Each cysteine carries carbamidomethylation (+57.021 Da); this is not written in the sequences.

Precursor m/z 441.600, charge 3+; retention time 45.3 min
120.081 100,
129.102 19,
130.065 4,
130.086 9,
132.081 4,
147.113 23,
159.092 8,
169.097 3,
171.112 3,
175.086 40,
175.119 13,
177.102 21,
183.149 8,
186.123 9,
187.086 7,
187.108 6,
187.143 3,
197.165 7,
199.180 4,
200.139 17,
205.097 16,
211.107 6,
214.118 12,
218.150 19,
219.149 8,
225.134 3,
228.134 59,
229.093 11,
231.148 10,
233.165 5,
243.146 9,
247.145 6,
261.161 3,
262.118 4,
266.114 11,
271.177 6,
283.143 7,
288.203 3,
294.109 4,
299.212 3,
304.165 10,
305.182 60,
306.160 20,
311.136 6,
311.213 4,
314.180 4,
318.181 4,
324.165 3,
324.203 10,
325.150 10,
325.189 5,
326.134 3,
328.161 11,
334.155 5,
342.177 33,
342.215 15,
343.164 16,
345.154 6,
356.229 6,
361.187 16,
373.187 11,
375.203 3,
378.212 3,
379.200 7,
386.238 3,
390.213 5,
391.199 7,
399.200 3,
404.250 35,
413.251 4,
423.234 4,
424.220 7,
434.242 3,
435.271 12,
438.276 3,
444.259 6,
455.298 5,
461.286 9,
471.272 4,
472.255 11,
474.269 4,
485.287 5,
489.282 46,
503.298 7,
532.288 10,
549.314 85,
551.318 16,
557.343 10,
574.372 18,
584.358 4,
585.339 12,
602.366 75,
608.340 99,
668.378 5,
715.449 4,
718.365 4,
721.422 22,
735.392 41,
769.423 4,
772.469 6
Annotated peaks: 147.113 = y1 +K | 218.150 = y2 +A | 305.182 = y3 +S | 404.250 = y4 +V | 551.318 = y5 +F | 608.340 = y6 +G | 721.422 = y7 +L | 243.146 = b2 +KN | 342.215 = b3 +V | 489.282 = b4 +F | 602.366 = b5 +L | 715.449 = b6 +L | 772.469 = b7 +G | 129.102 = y1-H2O | 130.086 = y1-NH3 | 200.139 = y2-H2O | 386.238 = y4-H2O | 225.134 = b2-H2O | 324.203 = b3-H2O | 325.189 = b3-NH3 | 471.272 = b4-H2O | 472.255 = b4-NH3 | 584.358 = b5-H2O | 585.339 = b5-NH3 | 461.286 = a4 | 574.372 = a5 | 169.097 = int(VS-H2O) | 171.112 = int(LG) | 177.102 = int(GF-CO) | 186.123 = int(NV-CO) | 187.108 = int(VS) | 205.097 = int(GF) | 214.118 = int(NV) | 219.149 = int(VF-CO) | 233.165 = int(FL-CO) | 247.145 = int(VF) | 261.161 = int(FL) | 304.165 = int(GFV) | 318.181 = int(LGF) | 361.187 = int(NVF) | 391.199 = int(GFVS) | 474.269 = int(NVFL) | 120.081 = immonium F
Best match: KNVFLLGFVSAK
Probability: 99%
PTMs: none
Molecular formula: C64H103N15O15
Calculated monoisotopic mass: 1321.7758 Da
Species: Saccharomyces cerevisiae
Neutral mass: 1321.778 Da
Residues whose order the peaks leave open: K1-N2

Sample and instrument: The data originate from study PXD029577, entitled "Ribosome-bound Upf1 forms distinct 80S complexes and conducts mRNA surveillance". Sample: Saccharomyces cerevisiae. Proteins were cut into peptides with trypsin.